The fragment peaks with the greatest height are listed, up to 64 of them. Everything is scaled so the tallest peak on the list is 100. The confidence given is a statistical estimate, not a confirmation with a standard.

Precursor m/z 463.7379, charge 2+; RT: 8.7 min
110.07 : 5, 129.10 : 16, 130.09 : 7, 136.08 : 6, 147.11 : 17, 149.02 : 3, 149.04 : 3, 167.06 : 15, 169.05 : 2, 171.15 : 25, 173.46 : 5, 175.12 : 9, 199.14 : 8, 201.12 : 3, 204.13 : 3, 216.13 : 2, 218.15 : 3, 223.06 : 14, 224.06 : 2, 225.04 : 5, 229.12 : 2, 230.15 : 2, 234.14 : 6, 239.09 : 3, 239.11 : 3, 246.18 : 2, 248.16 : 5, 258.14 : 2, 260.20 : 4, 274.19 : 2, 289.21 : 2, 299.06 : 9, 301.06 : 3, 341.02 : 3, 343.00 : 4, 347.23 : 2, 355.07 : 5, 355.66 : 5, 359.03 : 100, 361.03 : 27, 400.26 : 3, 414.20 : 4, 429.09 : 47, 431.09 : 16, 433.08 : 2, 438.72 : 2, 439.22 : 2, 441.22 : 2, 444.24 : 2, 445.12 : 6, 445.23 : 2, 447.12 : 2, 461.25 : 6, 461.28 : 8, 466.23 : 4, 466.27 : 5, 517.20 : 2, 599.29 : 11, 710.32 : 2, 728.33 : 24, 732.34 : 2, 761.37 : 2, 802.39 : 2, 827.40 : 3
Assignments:
175.12  y1
441.22  y3
599.29  y5
728.33  y6
827.40  y7
414.20  y7(2+)
199.14  b2
710.32  y6-H2O
355.66  y6-H2O(2+)
171.15  a2
110.07  immonium H
Assignment: VVEGTHER (99%)
Modifications: none | Formula: C38H63N13O14 | Measured neutral mass: 925.461 Da

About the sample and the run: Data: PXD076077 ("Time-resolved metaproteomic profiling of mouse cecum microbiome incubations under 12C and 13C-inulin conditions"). Protease used: trypsin. Fragmentation: HCD; instrument: Orbitrap Fusion.